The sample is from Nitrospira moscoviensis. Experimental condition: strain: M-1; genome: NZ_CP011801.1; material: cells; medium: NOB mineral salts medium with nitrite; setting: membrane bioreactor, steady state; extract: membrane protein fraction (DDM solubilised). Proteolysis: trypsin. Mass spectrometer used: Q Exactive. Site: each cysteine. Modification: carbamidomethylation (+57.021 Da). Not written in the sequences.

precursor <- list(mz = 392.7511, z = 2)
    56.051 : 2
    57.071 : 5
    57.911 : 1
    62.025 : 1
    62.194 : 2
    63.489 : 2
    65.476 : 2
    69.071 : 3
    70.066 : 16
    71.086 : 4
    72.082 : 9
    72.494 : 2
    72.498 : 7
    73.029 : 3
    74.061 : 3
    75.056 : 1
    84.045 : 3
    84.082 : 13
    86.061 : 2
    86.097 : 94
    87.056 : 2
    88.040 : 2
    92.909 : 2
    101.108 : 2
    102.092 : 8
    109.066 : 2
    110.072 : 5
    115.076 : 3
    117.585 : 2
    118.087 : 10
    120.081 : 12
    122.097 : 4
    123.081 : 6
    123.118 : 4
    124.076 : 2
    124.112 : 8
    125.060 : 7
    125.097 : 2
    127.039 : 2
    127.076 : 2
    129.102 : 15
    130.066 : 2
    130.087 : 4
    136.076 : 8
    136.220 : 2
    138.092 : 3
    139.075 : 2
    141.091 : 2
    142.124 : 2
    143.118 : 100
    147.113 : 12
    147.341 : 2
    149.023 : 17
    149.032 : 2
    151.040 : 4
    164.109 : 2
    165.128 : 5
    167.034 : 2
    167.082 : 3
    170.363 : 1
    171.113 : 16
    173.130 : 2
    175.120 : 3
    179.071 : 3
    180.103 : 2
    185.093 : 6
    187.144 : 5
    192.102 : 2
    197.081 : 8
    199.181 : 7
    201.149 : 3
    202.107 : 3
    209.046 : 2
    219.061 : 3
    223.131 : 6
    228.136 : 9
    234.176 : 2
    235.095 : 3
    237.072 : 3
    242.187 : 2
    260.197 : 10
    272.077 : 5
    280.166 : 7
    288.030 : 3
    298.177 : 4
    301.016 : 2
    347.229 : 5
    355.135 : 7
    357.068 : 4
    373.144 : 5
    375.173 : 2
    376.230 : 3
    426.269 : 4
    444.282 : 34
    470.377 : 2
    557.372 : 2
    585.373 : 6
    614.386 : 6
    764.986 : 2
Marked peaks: 147.11 y1 +K, 260.20 y2 +L, 347.23 y3 +S, 444.28 y4 +P, 557.37 y5 +I, 614.39 y6 +G, 171.11 b2 +GL, 228.14 b3 +G, 129.10 y1-H2O, 130.09 y1-NH3, 242.19 y2-H2O, 426.27 y4-H2O, 143.12 a2, 167.08 internal-PS-H2O, 185.09 internal-PS, 280.17 internal-IPS-H2O, 298.18 internal-IPS, 70.07 P immonium, 84.08 K-NH3 immonium, 86.10 L/I immonium, 101.11 K immonium
Peptide: GLGIPSLK
Conf.: 0.99
PTMs: none
Chemical formula: C36H65N9O10
Monoisotopic mass: 783.4854 Da
From protein: Chaperone protein DnaJ (dnaJ, A0A0K2GD60)
Protein positions: 314-321
Residues whose order the peaks leave open: G1-L2